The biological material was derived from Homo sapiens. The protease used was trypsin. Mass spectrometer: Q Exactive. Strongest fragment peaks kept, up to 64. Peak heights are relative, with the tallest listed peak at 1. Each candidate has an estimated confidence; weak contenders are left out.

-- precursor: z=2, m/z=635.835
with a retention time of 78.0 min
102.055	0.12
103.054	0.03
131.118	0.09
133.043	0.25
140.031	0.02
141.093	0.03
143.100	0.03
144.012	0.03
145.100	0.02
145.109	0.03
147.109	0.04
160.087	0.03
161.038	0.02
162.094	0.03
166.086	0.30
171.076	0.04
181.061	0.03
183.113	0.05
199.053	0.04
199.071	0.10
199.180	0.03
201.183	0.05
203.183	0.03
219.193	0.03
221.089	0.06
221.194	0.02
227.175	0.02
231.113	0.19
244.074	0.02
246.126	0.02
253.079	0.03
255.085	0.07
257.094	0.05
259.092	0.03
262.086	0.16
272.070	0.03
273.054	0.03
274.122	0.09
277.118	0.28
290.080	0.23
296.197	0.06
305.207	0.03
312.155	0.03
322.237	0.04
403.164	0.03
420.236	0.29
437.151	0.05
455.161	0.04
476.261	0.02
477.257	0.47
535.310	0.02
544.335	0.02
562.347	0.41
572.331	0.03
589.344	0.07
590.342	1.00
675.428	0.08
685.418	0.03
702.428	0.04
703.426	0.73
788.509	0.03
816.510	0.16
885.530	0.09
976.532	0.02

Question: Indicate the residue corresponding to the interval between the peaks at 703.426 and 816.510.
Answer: Subtraction gives 113.084, which matches the residue mass of leucine or isoleucine (L/I) (113.084).

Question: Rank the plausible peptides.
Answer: (itraq8)-DGIILC(cam)EF
Reliability: 99%

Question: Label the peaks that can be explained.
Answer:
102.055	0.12 imm E
103.054	0.03 ?
131.118	0.09 ?
133.043	0.25 imm C(cam)
140.031	0.02 ?
141.093	0.03 ?
143.100	0.03 ?
144.012	0.03 ?
145.100	0.02 ?
145.109	0.03 ?
147.109	0.04 ?
160.087	0.03 ?
161.038	0.02 ?
162.094	0.03 ?
166.086	0.30 y1
171.076	0.04 ?
181.061	0.03 ?
183.113	0.05 ?
199.053	0.04 ?
199.071	0.10 ?
199.180	0.03 int. II-CO
201.183	0.05 ?
203.183	0.03 ?
219.193	0.03 ?
221.089	0.06 ?
221.194	0.02 ?
227.175	0.02 int. II
231.113	0.19 ?
244.074	0.02 ?
246.126	0.02 int. LC(cam)-CO
253.079	0.03 ?
255.085	0.07 ?
257.094	0.05 ?
259.092	0.03 ?
262.086	0.16 int. C(cam)E-CO
272.070	0.03 int. C(cam)E-H2O
273.054	0.03 ?
274.122	0.09 int. LC(cam)
277.118	0.28 y2-H2O
290.080	0.23 int. C(cam)E
296.197	0.06 ?
305.207	0.03 ?
312.155	0.03 ?
322.237	0.04 ?
403.164	0.03 int. LC(cam)E
420.236	0.29 b1
437.151	0.05 y3-H2O
455.161	0.04 y3
476.261	0.02 ?
477.257	0.47 b2
535.310	0.02 ?
544.335	0.02 ?
562.347	0.41 a3
572.331	0.03 b3-H2O
589.344	0.07 ?
590.342	1.00 b3
675.428	0.08 a4
685.418	0.03 b4-H2O
702.428	0.04 ?
703.426	0.73 b4
788.509	0.03 a5
816.510	0.16 b5
885.530	0.09 ?
976.532	0.02 b6

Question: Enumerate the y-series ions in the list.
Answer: y1 and y3.